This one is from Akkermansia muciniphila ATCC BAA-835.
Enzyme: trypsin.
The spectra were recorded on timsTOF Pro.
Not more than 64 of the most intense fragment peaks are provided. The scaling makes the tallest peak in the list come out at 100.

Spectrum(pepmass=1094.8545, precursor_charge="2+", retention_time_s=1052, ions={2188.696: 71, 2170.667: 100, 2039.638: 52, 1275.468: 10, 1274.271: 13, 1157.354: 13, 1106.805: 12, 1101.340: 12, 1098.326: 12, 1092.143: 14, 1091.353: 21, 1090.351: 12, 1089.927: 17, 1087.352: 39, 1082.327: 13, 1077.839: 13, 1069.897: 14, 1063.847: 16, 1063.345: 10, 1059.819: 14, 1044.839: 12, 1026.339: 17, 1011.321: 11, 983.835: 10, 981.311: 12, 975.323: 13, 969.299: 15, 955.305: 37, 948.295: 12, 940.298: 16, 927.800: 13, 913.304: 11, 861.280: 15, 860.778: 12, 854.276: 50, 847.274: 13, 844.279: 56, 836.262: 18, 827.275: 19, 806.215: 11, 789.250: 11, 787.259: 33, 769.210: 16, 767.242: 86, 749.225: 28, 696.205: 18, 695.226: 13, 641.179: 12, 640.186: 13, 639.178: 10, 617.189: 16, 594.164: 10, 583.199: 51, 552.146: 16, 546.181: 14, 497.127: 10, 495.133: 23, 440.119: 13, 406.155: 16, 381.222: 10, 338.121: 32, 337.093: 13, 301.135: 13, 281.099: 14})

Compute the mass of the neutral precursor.
That works out to 2187.694 Da: (m/z − 1.00728) × 2.

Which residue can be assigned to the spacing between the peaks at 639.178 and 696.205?
It works out to 57.027, which fits glycine (G) (residue mass 57.021).

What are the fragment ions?
281.10 is y2 | 338.12 is y3 | 495.13 is b4 | 552.15 is b5 | 583.20 is y6 | 639.18 is b6 | 696.21 is b7 | 749.23 is b8-H2O | 767.24 is b8 | 787.26 is y8 | 836.26 is b9-H2O | 844.28 is y9 | 854.28 is b9 | 969.30 is b10 | 975.32 is y10 | 1082.33 is b11-H2O | 1157.35 is b12 | 2039.64 is b22 | 2188.70 is p

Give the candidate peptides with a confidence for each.
SC(cam)SC(cam)GSGASDMGGMGGM(ox)GGMGMM (98%)

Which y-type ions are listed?
y2, y3, y6, y8, y9 and y10.

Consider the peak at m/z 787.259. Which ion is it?
Peak m/z 787.259 -> y8: the last 8 residues (GMGGMGMM), charge 1+.

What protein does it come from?
Chaperonin GroEL (groEL, B2UKV8), residues 528 to 550.